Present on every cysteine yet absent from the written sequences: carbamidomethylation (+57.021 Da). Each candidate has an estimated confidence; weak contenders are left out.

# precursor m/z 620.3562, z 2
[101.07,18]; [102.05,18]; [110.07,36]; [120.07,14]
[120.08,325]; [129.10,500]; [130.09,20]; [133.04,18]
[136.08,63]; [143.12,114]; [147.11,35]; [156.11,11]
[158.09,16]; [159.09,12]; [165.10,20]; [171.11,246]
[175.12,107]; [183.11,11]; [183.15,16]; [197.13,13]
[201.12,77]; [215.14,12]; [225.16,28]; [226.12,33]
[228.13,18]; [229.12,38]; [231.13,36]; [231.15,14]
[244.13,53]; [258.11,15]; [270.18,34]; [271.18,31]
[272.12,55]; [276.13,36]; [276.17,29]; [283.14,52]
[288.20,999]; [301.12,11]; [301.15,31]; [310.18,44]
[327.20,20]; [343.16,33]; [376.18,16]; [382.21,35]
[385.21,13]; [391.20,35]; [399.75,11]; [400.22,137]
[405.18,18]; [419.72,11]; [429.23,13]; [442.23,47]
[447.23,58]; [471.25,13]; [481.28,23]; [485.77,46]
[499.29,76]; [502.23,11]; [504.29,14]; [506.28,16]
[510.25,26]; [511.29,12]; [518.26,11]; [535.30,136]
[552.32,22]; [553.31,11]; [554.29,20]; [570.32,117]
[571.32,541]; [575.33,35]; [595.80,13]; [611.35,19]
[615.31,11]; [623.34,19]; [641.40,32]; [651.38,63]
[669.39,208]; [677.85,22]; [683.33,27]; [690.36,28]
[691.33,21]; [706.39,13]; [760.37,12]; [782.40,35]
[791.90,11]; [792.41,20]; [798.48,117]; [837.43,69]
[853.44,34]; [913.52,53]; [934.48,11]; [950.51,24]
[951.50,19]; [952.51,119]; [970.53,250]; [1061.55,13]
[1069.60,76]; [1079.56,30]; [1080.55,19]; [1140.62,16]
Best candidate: VAVGDKVPADIR, 0.50 or VAVGDKVPADLR, 0.50
The I/L forms fit the peaks equally well.
Fragment matches for the leading candidate: a2 = 143.12; y1-NH3 = 158.09; b2 = 171.11; y1 = 175.12; internal VP = 197.13; internal DI-CO = 201.12; internal AVG = 228.13; internal DI = 229.12; internal DK = 244.13; b3 = 270.18; y2-NH3 = 271.18; internal VGD = 272.12; y2 = 288.20; internal GDK = 301.15; b4 = 327.20; y7(2+) = 399.75; internal VGDK = 400.22; b5 = 442.23; y9(2+) = 485.77; y10(2+) = 535.30; b6-H2O = 552.32; y5-H2O = 553.31; y5-NH3 = 554.29; b6 = 570.32; y5 = 571.32; precursor-H2O(2+) = 611.35; a7 = 641.40; b7-H2O = 651.38; b7 = 669.39; y7 = 798.48; b10 = 952.51; y9 = 970.53; y10 = 1069.60

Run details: The sample analysed here came from Mus musculus. Conditions of this sample: genotype: wild type; material: skeletal muscle; extract: integral membrane fraction (carbonate-extracted); time: adult. Protease for the digest: trypsin.